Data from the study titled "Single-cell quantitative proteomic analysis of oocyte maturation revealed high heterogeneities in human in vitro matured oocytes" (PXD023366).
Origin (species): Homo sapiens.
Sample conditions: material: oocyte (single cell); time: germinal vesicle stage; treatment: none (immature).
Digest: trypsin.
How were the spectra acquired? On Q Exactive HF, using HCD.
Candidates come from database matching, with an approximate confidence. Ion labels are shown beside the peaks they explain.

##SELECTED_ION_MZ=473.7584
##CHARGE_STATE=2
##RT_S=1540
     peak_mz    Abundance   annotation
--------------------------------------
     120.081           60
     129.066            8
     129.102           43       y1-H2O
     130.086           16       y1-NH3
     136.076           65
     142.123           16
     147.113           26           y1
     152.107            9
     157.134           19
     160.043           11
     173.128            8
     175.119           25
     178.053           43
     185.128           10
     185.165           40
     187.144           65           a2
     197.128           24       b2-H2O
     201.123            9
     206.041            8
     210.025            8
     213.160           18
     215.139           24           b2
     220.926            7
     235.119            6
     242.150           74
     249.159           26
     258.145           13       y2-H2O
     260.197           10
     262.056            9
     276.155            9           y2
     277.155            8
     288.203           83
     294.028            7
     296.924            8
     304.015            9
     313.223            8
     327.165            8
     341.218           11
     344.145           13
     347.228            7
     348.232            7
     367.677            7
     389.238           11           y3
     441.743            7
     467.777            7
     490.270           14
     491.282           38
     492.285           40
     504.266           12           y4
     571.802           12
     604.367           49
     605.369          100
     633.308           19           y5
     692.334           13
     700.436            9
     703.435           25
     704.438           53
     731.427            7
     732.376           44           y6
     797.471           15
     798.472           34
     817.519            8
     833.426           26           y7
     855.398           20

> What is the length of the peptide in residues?
8 residues in total.

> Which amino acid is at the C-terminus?
That is lysine (K).

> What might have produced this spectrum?
LTVEDLEK
Confidence in the match: near certain, 99%
Likely co-fragmented peptide: GALVLGSSLK, charge 2, m/z 472.79; its peaks: 129.07: b2; 242.15: b3; 260.20: y2; 341.22: b4; 347.23: y3; 491.28: y5; 604.37: y6; 703.44: y7; 798.47: b9